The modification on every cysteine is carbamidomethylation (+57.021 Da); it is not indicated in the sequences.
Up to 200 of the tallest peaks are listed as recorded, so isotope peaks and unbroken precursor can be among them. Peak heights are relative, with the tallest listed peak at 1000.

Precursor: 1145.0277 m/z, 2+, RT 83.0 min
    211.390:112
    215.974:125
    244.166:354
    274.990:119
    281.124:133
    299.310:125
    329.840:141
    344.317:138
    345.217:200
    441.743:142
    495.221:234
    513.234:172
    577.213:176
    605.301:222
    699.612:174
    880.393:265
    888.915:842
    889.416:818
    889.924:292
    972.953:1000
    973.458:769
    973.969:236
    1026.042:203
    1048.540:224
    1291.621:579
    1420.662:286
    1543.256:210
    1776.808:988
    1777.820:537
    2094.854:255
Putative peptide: DAGTPAPMQEENGTTAIMETPK (90%)
Monoisotopic mass: 2288.0301 Da; Bond coverage: 8 of 21; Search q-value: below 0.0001; Source protein: Proliferation marker protein Ki-67 (Mki67, E9PVX6); Taxon: Mus musculus; Order not shown by the fragments: D1-T4, P5-A6, P7-Q9, E11-N12, G13-I17, M18-E19, P21-K22
Assignments: y2 = 244.166; y3 = 345.217; b6-18 = 495.221; b6 = 513.234; y5 = 605.301; y16-17^2 = 880.393; y16^2 = 888.915; y16^2+i = 889.416; y16^2+2i = 889.924; y18^2 = 972.953; y18^2+i = 973.458; y10 = 1048.540; y12 = 1291.621; y13 = 1420.662; y16 = 1776.808; y16+i = 1777.820

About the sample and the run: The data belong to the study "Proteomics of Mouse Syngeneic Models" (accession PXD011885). The sample comes from Mus musculus. Sample conditions: strain: EL4; tumor type: T cell lymphoma; extract: membrane-enriched fraction. The proteins had been digested by trypsin. Fragmentation by HCD; spectra measured on Q Exactive.